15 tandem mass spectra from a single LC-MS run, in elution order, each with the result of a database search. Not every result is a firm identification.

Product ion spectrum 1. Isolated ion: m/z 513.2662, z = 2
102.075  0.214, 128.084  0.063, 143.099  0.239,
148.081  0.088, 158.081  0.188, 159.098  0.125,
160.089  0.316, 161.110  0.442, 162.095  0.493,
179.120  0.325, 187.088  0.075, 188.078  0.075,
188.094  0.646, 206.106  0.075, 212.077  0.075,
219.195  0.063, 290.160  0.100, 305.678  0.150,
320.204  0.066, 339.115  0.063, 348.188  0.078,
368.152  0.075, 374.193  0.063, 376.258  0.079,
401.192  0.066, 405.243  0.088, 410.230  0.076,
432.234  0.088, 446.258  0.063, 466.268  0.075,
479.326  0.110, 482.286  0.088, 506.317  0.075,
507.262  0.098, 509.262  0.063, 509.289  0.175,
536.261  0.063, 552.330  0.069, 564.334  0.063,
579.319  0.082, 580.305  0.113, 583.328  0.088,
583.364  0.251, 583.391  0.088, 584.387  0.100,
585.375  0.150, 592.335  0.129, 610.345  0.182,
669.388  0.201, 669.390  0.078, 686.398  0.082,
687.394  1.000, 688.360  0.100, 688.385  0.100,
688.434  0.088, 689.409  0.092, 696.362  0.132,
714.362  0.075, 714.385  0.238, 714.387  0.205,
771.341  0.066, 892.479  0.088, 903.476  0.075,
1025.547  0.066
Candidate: unassigned

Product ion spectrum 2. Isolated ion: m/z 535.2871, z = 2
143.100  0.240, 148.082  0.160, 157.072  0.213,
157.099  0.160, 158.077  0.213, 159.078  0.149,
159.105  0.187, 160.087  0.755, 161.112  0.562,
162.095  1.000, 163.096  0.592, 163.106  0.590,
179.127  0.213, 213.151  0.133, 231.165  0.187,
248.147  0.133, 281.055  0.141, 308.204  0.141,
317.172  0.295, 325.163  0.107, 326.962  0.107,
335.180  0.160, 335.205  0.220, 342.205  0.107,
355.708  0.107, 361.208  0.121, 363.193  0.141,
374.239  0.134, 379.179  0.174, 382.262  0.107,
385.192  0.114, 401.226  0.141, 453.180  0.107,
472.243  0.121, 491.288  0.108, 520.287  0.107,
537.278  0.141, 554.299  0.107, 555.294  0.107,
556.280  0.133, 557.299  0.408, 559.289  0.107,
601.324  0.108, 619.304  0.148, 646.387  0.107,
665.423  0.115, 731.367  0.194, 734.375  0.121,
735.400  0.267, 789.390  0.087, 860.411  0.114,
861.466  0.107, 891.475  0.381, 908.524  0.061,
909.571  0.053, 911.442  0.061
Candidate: unassigned

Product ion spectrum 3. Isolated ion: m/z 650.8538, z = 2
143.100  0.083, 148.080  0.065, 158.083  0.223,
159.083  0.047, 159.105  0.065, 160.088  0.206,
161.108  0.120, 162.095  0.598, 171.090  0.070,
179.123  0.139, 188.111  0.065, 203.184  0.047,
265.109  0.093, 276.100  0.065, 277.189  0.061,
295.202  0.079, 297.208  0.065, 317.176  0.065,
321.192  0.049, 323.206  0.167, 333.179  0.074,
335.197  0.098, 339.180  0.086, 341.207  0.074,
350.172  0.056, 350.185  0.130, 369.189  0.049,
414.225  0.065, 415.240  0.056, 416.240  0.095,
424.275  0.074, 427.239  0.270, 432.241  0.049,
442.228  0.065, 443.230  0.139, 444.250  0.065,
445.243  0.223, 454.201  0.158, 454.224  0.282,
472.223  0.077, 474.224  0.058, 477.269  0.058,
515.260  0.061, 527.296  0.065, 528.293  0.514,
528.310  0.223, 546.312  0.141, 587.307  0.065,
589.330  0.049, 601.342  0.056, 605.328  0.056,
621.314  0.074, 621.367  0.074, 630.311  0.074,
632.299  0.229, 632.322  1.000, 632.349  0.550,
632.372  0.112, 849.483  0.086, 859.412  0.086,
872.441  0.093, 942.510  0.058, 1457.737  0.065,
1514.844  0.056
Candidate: no reliable match

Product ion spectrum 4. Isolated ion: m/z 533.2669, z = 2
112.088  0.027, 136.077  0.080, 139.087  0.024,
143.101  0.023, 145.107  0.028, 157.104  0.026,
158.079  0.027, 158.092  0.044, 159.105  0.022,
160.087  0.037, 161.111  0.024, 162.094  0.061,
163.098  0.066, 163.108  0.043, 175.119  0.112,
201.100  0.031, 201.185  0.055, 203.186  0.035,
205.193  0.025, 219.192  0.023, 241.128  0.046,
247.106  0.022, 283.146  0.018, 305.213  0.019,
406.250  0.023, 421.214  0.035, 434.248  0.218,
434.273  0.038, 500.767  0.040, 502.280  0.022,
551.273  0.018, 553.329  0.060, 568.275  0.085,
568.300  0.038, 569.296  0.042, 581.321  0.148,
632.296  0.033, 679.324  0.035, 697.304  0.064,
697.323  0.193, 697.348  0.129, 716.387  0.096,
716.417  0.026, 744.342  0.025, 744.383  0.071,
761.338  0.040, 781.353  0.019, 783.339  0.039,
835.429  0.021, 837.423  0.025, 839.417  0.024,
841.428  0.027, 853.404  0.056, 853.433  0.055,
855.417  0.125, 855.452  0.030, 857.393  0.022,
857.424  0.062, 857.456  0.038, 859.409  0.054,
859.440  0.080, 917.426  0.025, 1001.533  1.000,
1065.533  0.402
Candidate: no confident match

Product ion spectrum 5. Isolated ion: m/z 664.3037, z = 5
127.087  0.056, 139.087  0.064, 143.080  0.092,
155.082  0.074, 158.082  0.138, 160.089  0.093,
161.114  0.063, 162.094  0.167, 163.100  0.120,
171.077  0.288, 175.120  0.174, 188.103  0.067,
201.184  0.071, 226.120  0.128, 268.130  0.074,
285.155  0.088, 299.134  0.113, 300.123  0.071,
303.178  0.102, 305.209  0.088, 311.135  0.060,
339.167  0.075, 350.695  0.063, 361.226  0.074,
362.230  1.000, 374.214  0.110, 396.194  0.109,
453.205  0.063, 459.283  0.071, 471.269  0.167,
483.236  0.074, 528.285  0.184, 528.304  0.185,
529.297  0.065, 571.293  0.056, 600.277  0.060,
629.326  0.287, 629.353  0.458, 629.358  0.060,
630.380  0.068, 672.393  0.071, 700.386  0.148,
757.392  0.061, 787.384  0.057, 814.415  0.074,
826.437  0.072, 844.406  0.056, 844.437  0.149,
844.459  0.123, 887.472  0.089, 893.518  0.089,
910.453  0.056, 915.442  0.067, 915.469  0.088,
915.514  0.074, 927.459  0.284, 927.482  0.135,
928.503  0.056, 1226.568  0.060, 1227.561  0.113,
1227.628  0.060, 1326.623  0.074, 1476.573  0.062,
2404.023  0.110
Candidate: no peptide assigned

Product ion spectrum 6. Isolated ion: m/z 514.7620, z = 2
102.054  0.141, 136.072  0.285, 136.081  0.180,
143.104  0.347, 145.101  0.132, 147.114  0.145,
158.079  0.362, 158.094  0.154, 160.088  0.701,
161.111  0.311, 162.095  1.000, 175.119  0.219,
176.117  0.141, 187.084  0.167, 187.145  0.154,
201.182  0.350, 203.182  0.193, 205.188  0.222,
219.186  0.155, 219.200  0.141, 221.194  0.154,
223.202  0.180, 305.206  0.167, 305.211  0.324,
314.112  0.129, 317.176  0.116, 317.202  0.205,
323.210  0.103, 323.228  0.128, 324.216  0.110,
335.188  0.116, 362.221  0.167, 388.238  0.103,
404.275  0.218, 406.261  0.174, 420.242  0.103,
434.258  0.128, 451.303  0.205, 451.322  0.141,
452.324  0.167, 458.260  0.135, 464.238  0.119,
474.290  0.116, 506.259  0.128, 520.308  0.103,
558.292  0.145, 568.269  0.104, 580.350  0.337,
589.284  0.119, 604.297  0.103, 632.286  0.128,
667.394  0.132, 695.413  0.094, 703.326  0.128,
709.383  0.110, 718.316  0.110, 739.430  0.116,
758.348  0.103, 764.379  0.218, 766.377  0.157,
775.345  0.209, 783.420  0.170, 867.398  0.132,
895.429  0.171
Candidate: no reliable match

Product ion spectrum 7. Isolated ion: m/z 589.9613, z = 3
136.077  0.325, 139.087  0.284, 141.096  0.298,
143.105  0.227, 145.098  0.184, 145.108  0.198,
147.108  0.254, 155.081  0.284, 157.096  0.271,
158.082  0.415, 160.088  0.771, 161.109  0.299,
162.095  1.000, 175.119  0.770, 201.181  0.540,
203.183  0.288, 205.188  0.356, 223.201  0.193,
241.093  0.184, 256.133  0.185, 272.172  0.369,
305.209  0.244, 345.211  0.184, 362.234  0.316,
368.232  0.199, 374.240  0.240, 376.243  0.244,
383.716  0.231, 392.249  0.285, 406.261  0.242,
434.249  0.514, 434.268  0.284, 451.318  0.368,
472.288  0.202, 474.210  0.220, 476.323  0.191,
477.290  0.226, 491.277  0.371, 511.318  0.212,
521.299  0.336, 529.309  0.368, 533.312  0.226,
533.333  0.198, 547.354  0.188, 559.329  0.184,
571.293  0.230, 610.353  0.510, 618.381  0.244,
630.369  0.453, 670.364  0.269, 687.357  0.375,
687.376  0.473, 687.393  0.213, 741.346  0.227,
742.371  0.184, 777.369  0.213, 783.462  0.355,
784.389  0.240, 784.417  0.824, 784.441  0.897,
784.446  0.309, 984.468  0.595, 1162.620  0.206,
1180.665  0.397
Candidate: not identified

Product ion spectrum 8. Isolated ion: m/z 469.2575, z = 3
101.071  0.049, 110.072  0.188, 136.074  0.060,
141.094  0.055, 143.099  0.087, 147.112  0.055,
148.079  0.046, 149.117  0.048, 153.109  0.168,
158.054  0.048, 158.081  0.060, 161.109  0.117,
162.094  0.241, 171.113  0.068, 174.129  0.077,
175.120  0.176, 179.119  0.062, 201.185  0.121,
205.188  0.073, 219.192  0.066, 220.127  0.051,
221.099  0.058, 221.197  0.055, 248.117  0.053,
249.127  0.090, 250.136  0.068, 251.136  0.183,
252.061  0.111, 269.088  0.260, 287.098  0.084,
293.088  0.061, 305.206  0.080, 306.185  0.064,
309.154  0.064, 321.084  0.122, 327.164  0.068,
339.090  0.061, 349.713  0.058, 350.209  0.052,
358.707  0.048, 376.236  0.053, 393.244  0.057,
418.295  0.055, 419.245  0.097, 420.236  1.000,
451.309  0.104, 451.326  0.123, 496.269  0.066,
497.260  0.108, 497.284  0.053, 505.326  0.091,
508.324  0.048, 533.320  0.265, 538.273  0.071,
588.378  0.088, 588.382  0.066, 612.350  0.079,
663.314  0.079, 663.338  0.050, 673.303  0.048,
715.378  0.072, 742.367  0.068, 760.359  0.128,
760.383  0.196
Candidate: [iTRAQ8plex]-DIIPTQMQR
Posterior probability: 0.55
Explained peaks: 101.071 immonium Q, 175.120 y1, 309.154 internal-PTQ-H2O, 327.164 internal-PTQ, 420.236 b1, 505.326 a2, 533.320 b2, 663.314 y5, 742.367 y6-H2O, 760.383 y6

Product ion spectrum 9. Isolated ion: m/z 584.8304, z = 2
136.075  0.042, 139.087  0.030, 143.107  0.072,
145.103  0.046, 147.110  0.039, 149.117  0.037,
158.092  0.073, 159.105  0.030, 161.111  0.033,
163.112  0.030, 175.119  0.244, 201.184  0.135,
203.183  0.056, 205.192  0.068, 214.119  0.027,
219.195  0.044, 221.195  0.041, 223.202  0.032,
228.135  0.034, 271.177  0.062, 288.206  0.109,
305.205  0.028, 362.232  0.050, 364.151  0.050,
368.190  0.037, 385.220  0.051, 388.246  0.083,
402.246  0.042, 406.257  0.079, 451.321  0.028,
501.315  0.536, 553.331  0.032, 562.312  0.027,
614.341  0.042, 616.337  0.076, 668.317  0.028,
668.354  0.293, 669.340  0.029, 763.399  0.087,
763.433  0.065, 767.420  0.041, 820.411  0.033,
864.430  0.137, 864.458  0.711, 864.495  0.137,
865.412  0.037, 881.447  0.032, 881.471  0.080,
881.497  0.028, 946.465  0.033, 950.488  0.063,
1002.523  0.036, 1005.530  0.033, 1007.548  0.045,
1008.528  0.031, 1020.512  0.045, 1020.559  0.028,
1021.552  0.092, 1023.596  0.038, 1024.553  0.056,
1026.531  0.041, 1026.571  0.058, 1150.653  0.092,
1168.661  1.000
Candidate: [iTRAQ8plex]-TTLM[Oxidation]NIR
Posterior probability: 0.30
Runners-up: [iTRAQ8plex]-FSVENIR (prob. 0.20)
The fragments do not clearly separate these candidates.
Explained peaks, assuming the first: 158.092 y1-NH3, 175.119 y1, 271.177 y2-NH3, 288.206 y2, 385.220 y3-NH3, 402.246 y3, 406.257 b1, 763.399 y6, 767.420 b4, 864.430 b5-NH3, 881.471 b5, 1168.661 prec

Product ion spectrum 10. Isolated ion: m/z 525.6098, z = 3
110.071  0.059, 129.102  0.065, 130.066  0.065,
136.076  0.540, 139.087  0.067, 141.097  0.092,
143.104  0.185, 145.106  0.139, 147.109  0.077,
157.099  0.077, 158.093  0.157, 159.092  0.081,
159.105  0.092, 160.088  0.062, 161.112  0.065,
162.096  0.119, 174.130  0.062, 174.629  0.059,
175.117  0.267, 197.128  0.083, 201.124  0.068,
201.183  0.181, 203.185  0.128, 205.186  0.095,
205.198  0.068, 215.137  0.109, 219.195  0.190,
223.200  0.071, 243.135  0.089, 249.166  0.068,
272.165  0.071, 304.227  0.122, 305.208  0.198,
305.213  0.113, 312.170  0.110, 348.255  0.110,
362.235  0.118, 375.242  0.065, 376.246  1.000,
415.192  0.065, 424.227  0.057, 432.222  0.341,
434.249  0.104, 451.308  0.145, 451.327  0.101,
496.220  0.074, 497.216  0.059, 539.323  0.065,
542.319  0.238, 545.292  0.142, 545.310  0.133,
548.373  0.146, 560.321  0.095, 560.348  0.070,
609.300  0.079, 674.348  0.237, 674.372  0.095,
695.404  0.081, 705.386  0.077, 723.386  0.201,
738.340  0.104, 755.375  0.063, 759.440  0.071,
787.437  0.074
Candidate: unassigned

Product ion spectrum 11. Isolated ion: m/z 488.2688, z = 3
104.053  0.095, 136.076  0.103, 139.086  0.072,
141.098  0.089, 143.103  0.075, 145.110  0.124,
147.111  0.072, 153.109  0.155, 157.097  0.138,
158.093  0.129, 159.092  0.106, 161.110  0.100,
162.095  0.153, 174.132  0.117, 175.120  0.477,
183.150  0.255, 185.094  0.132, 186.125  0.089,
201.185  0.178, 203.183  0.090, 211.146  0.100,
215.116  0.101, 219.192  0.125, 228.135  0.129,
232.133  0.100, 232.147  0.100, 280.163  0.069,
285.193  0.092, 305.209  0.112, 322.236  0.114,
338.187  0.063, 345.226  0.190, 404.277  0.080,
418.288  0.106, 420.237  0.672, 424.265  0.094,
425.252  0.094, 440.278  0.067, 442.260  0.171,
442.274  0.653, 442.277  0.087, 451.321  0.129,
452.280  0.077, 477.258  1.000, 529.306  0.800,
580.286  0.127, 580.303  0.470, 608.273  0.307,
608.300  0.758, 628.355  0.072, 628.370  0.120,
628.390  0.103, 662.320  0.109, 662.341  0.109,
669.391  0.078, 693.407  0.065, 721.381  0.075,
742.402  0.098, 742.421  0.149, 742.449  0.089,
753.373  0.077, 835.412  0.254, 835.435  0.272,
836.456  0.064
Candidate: unassigned

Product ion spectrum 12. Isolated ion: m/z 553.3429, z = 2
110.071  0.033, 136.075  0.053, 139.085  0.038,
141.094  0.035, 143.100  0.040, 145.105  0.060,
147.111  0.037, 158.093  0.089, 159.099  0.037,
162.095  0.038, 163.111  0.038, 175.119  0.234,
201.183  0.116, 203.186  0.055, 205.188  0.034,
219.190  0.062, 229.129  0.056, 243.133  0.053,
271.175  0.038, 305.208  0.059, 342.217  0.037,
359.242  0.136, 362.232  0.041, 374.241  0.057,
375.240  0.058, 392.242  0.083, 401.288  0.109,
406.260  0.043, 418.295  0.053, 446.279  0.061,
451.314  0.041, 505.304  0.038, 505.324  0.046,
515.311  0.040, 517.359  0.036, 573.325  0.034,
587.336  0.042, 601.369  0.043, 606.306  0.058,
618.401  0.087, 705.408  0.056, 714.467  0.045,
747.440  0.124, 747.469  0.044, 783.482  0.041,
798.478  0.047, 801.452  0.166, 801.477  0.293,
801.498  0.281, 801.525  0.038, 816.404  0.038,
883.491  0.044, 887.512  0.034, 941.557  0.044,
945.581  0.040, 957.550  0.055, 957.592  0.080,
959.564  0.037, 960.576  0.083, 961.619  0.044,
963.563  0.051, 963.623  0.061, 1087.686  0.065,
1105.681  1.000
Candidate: unknown

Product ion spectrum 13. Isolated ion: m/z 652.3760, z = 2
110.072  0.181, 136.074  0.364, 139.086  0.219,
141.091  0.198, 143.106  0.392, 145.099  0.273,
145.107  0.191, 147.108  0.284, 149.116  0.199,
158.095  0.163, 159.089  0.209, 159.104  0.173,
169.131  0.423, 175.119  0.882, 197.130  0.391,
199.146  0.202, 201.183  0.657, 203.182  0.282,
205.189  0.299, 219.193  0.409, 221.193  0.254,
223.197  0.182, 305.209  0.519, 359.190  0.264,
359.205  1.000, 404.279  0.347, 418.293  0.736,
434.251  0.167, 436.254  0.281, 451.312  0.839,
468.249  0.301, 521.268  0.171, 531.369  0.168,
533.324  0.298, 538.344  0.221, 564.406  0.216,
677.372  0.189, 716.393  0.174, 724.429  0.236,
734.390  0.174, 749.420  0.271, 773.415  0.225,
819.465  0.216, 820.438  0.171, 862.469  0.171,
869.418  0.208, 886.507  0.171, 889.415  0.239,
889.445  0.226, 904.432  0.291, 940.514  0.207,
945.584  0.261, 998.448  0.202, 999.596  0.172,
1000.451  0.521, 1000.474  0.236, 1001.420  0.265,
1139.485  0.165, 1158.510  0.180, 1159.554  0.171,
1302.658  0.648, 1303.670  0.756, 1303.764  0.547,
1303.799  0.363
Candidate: no peptide assigned

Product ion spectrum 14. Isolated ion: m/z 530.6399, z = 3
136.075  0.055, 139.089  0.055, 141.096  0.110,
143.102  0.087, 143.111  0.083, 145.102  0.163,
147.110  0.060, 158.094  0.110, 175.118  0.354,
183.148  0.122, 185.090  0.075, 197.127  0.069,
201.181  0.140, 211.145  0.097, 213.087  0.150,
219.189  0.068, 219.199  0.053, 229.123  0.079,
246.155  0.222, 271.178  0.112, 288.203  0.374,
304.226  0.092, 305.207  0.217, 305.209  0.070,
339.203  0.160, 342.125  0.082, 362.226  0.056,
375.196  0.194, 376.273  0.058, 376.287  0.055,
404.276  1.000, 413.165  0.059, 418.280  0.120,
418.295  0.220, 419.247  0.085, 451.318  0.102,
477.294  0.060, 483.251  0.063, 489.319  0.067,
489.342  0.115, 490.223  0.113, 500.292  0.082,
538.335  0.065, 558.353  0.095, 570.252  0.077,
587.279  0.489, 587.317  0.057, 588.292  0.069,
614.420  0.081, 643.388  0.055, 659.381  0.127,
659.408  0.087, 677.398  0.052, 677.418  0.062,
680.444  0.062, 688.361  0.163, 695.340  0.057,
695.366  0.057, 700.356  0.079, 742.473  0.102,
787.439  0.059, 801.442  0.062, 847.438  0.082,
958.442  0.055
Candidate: unknown

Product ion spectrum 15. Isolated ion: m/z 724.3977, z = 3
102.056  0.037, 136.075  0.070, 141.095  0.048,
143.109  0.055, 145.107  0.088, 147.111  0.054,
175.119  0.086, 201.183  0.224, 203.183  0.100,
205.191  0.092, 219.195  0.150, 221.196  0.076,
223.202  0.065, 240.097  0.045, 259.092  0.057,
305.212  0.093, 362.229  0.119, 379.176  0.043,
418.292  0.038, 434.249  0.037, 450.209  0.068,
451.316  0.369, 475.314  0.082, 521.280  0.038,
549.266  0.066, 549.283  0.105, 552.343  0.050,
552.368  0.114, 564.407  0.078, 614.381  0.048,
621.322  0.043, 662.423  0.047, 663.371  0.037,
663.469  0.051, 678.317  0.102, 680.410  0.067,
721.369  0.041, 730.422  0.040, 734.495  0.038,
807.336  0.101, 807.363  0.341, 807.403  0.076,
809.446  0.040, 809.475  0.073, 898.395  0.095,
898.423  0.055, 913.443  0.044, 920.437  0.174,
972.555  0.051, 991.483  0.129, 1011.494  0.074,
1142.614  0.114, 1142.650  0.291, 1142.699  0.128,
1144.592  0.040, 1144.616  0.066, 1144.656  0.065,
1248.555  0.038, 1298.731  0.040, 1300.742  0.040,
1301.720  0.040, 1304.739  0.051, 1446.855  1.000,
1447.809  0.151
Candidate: not identified

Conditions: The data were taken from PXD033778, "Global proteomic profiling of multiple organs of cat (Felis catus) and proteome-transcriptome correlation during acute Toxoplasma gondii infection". Biological source: Felis catus. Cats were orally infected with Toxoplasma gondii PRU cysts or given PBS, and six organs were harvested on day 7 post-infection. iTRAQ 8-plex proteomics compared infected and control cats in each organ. Digestion: trypsin. Mass spectrometer used: TripleTOF 5600.